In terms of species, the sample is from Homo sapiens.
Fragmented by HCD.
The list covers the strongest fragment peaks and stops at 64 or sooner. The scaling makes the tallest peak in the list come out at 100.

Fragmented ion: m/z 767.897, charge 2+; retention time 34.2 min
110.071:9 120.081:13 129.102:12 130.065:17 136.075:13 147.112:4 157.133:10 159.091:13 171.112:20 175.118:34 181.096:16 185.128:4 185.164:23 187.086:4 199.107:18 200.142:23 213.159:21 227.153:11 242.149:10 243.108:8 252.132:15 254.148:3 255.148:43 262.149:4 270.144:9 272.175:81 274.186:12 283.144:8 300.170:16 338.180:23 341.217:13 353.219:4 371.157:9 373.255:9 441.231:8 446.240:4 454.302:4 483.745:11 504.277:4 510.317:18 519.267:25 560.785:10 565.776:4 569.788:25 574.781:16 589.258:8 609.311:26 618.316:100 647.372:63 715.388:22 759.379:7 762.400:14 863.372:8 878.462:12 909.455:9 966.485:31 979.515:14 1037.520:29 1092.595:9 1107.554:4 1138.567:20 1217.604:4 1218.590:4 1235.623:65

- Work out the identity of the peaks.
  618.316 (y11++), 272.175 (a2), 1235.623 (y11), 647.372 (y5), 175.118 (y1), 966.485 (y8), 1037.520 (y9), 609.311 (y11-H2O++), 519.267 (y9++), 569.788 (y10++), 1138.567 (y10), 171.112 (internal-PT-CO), 510.317 (y4), 199.107 (internal-PT), 181.096 (internal-PT-H2O), 300.170 (b2), 252.132 (internal-PTA-H2O), 762.400 (y6), 159.091 (imm(W)), 120.081 (imm(F)), 274.186 (y2), 483.745 (y8++), 560.785 (y10-H2O++), 373.255 (y3), 110.071 (imm(H)), 270.144 (internal-PTA), 909.455 (y7), 589.258 (internal-PTAGFD), 759.379 (precursor-NH3++), 1218.590 (y11-NH3), 1217.604 (y11-H2O)

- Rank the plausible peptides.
  * WLPTAGFDHHVVR	confident

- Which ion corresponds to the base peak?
  The peak at m/z 618.316 is assigned to y11++, which represents the last 11 residues (PTAGFDHHVVR), charge 2+.

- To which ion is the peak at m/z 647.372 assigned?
  m/z 647.372 = y5; the last 5 residues (HHVVR), charge 1+.

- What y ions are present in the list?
  y1, y2, y3, y4, y5, y6, y7, y8, y9, y10 and y11.